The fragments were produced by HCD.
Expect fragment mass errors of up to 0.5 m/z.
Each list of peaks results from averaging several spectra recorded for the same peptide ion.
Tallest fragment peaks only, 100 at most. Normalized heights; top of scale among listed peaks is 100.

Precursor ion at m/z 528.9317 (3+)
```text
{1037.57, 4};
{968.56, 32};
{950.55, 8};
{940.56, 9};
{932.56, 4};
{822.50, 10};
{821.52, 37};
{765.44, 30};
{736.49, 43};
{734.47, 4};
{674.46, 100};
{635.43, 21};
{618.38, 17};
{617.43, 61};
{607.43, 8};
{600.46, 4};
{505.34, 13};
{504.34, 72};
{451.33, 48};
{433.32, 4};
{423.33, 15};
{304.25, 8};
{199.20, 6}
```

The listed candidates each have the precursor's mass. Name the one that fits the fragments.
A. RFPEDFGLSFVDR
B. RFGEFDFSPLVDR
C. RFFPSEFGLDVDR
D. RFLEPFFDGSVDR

C.

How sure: 0.99
Ion assignments: y6 = 674.46, y4 = 504.34, y5 = 617.43, b3 = 451.33, y7 = 821.52, b8 = 968.56, b5 = 635.43, a3 = 423.33, y4 M+1 = 505.34, y7 M+1 = 822.50, a8 = 940.56, y8 = 950.55, a5 = 607.43, b2 = 304.25, y5-NH3 = 600.46, b3-H2O = 433.32, y8-H2O = 932.56, y9 = 1037.57